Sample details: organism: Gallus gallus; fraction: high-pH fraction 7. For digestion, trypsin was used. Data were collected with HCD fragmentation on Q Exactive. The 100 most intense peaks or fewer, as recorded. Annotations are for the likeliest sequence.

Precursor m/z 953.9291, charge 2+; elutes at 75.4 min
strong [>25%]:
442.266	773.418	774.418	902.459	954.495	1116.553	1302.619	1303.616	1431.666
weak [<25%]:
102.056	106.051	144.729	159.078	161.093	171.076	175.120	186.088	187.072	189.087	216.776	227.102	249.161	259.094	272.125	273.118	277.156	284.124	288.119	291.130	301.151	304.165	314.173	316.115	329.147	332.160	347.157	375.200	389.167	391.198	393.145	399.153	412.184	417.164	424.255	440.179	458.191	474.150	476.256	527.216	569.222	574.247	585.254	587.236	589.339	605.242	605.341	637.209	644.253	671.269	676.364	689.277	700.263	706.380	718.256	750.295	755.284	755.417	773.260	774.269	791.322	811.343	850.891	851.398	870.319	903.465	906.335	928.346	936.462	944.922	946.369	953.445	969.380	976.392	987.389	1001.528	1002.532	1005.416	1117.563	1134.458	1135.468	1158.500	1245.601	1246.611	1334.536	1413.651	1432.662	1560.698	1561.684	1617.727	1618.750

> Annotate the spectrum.
102.056: E immonium
159.078: internal TG
161.093: a2
171.076: b2-H2O
175.120: y1
187.072: internal GE
189.087: b2
227.102: internal EP
259.094: internal EE
272.125: b3-H2O
288.119: internal TGE
304.165: y2
316.115: internal GEE
329.147: b4-H2O
347.157: b4
375.200: y3
389.167: internal TTGE
417.164: internal TGEE
458.191: b5-H2O
587.236: b6-H2O
605.242: b6
644.253: b7-H2O
676.364: y6
773.418: y7
774.418: y7 M+1
850.891: y16-H2O²⁺
851.398: y16-H2O²⁺ M+1
902.459: y8
903.465: y8 M+1
906.335: b9
944.922: parent-H2O²⁺
987.389: b10-H2O
1001.528: y9
1002.532: y9 M+1
1116.553: y10
1117.563: y10 M+1
1245.601: y11
1246.611: y11 M+1
1302.619: y12
1303.616: y12 M+1
1413.651: y13-H2O
1431.666: y13
1432.662: y13 M+1
1560.698: y14
1617.727: y15

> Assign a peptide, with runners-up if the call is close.
STTGEEGEDVEPSLTAER (confidence 99%)